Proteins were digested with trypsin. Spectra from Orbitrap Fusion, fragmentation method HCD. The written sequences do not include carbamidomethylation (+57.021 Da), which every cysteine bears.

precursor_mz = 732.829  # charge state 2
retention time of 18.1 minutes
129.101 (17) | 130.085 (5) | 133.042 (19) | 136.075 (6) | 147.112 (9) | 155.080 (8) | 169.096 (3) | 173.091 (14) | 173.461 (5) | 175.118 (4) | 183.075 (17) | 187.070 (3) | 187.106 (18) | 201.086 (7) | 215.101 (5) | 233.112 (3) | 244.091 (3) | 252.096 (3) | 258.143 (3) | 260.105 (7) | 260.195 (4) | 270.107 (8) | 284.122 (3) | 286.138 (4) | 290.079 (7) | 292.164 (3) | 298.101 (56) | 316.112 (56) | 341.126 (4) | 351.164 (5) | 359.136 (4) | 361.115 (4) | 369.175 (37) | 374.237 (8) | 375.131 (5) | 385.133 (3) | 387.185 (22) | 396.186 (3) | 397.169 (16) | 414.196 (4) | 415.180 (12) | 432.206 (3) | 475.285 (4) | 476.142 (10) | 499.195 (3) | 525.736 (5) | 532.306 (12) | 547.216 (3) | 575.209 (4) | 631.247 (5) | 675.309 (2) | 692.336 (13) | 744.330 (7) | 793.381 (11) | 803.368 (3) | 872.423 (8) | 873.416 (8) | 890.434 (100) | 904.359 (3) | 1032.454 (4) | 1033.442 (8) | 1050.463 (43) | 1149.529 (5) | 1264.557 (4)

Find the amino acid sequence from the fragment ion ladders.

Charge 2+ and m/z 732.829 put the neutral mass of the precursor at 1463.643 Da.

y ions: C-terminus first, starting mass water plus a proton (19.018):
y1 147.112: +128.094 = K
y2 260.195: +113.083 = L/I
y3 374.237: +114.042 = N
y4 475.285: +101.048 = T
y5 532.306: +57.021 = G
y6 692.336: +160.030 = C(+57.02)
y7 793.381: +101.045 = T
y8 890.434: +97.053 = P
y9 1050.463: +160.029 = C(+57.02)
y10 1149.529: +99.066 = V
y11 1264.557: +115.028 = D
Step from the last y ion to MH+: 200.09 = a mass that would fit A + E

b series, N-terminal end first, starting from the mass of a proton (1.007):
b2 201.086: +200.079 = a mass that would fit A + E
b3 316.112: +115.026 = D
b4 415.180: +99.068 = V
b5 575.209: +160.029 = C(+57.02)

These singly charged ions give only part of the sequence: [200.079]DVCPTCGTNLK. L is written for L/I.

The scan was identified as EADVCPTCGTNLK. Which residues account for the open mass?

The gap of 200.079 is EA, calculated 200.080.
Its calculated mass is 1463.638 Da, and the precursor gives 1463.643.

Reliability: confident
Fragment assignments:
ion	m/z
y1	147.11
y2	260.20
y3	374.24
y4	475.29
y5	532.31
y6	692.34
y7	793.38
y8	890.43
y9	1050.46
y9^2	525.74
y10	1149.53
y11	1264.56
b2	201.09
b3	316.11
b4	415.18
b5	575.21
y1-18	129.10
y1-17	130.09
y6-17	675.31
y8-18	872.42
y8-17	873.42
y9-18	1032.45
y9-17	1033.44
b2-18	183.08
b3-18	298.10
b4-18	397.17
a2	173.09
a4	387.19
a5	547.22
int(AD)	187.07
int(DV-28)	187.11
int(DV)	215.10
int(VC)	260.11
int(ADV)	286.14
int(CPT-18)	341.13
int(CPT)	359.14
int(DVC)	375.13
int(PTCGTN)	631.25
imm C(cam)	133.04